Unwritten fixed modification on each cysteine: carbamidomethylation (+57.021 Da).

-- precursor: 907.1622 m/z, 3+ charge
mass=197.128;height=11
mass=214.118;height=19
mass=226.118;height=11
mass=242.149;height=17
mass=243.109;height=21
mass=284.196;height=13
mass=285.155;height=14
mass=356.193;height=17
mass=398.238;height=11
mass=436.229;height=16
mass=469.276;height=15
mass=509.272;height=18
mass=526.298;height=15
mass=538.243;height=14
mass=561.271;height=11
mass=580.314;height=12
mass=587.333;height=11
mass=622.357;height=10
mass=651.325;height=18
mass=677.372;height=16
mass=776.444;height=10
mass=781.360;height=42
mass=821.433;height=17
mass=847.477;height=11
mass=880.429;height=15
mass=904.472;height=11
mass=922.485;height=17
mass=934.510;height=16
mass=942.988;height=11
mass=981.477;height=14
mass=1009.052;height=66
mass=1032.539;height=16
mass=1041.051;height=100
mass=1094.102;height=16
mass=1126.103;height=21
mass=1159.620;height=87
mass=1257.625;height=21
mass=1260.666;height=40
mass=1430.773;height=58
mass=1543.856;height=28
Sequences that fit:
1) AIVNAGIPVM(ox)GHLGLTPQSAVQLGGFR | confident, 99%
Molecular formula: C121H199N35O34S
Precursor error: +0.3 ppm
Matched intensity: 82%
Bonds covered: 15 of 26
Measured neutral mass: 2718.465 Da
Identified fragments:
ion	m/z
y4	436.23
y6	677.37
y7	776.44
y8	847.48
y9	934.51
y11	1159.62
y11²⁺	580.31
y12	1260.67
y14	1430.77
y15	1543.86
y18²⁺	942.99
y20²⁺	1041.05
y22²⁺	1126.10
b3	284.20
b4	398.24
b5	469.28
b6	526.30
y20-CH4SO²⁺	1009.05
y20-NH3²⁺	1032.54
y22-CH4SO²⁺	1094.10
b6-NH3	509.27
b7-NH3	622.36
internal PV	197.13
internal VN	214.12
internal PQ	226.12
internal QL	242.15
internal NAG	243.11
internal VNA	285.16
internal NAGI	356.19
internal PVM(ox)GH	538.24
internal PVM(ox)GHL	651.33

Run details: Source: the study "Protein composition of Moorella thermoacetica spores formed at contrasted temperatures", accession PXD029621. organism=Moorella thermoacetica ATCC 39073. Sample conditions: strain: ATCC 39073; material: spores; treatment: sporulation at 55 °C; medium: meat liver agar; extract: total spore protein extract. Proteins were digested with trypsin. Which instrument and fragmentation? Exactive Plus and HCD.